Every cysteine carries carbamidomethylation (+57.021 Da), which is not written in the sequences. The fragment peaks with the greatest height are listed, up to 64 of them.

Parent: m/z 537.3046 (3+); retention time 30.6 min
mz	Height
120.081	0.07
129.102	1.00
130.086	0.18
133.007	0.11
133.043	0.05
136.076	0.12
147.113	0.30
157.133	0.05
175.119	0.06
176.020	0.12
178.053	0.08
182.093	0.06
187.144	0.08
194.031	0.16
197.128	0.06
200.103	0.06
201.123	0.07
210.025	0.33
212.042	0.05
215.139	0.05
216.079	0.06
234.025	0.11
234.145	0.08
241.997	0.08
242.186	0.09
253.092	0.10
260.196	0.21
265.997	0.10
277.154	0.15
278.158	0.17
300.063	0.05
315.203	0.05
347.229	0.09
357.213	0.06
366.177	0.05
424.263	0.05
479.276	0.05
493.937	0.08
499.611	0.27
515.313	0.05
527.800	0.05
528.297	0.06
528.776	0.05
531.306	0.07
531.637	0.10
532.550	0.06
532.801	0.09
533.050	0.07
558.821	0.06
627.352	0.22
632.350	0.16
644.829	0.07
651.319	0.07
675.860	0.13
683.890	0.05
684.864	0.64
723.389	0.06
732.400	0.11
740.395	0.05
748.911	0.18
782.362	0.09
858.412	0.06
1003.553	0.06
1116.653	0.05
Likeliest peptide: IKDHLQSGRLDLSK
Conf.: secure, 99%
Calculated mass: 1608.8948 Da
Intensity explained: 51%
Source protein: ATP-dependent RNA helicase DDX50 (DDX50, Q9BQ39)
Residues: 270-283
Order not shown by the fragments: Q6-D11
Fragment ions: 129.102 is y1-H2O+ | 130.086 is y1-NH3+ | 147.113 is y1+ | 234.145 is y2+ | 242.186 is b2+ | 347.229 is y3+ | 357.213 is b3+ | 366.177 is internal DHL | 499.611 is y13+++ | 531.306 is prec-H2O+++ | 531.637 is prec-H2O+++ M+1 | 558.821 is y10++ | 627.352 is y11++ | 632.350 is b11++ | 675.860 is y12-H2O++ | 684.864 is y12++ | 732.400 is b13++ | 740.395 is y13-NH3++ | 748.911 is y13++ | 1003.553 is y9+

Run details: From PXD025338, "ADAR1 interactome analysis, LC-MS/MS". The origin of the sample is Homo sapiens. Recorded for this sample: strain: HEK-293T; material: cells. Digested with trypsin. Spectra from Q Exactive, fragmentation method HCD.